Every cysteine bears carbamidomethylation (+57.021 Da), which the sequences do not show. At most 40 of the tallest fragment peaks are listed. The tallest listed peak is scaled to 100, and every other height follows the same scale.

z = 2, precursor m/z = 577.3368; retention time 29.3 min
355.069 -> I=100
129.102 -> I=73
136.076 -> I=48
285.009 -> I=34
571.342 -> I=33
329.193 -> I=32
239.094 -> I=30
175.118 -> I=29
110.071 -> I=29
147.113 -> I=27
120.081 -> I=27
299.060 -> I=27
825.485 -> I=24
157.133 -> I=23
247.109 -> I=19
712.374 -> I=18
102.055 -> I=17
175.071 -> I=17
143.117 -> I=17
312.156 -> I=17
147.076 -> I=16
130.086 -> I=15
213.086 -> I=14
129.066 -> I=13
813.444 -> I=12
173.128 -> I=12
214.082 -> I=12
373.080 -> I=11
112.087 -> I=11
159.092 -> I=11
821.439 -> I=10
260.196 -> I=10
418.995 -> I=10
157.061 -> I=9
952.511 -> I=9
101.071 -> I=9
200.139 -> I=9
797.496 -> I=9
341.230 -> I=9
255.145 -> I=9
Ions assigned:
175.118	y1 +R
329.193	y3 +GP
813.444	y7
341.230	b3 +AIR
825.485	b7
255.145	y2-NH3
952.511	y8-NH3
157.133	a2
102.055	immonium E
112.087	immonium R-NH3
Call: AIRLELQ(deam)GPR (confidence 45%); else none of these (confidence 55%)
Measured neutral mass: 1152.659 Da

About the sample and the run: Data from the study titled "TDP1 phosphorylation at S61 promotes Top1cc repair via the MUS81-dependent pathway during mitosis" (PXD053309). The specimen is from Homo sapiens. Cleaved with trypsin. Fragment spectra were generated by HCD and measured on Q Exactive.